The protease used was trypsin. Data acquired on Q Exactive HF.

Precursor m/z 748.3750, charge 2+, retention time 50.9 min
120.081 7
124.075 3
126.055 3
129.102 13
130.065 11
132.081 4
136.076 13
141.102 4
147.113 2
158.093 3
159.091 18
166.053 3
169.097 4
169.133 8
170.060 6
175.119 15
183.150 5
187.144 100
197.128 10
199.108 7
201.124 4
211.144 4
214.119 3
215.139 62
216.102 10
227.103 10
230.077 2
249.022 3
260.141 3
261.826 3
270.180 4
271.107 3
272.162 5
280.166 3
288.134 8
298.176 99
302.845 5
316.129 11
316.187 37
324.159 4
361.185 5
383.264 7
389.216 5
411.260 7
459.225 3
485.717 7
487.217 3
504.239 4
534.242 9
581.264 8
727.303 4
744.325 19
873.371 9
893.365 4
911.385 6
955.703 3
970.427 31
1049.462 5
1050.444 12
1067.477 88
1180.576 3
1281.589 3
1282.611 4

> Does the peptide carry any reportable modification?
Modifications to report: none.

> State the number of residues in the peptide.
Length: 13 residues.

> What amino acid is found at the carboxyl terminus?
Arginine [R].

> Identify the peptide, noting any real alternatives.
TLTIPPEYGYGER, probability 99%

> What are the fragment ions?
immonium Y 136.076
y1-NH3 158.093
y1 175.119
internal IP-CO 183.150
a2 187.144
b2-H2O 197.128
internal PE-CO 199.108
internal IP 211.144
b2 215.139
internal PE 227.103
b3-H2O 298.176
b3 316.187
y3 361.185
b4-H2O 411.260
y8 2+ 485.717
internal PPEY 487.217
y9 2+ 534.242
y5 581.264
y6-NH3 727.303
y6 744.325
y7 873.371
y8 970.427
y9-H2O 1049.462
y9-NH3 1050.444
y9 1067.477

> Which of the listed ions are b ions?
b2 and b3.

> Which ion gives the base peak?
The peak at m/z 187.144 is assigned to a2, which represents the first 2 residues (TL), charge 1+, minus CO.

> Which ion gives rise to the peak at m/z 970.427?
m/z 970.427 is due to y8, that is, the last 8 residues (PEYGYGER), charge 1+.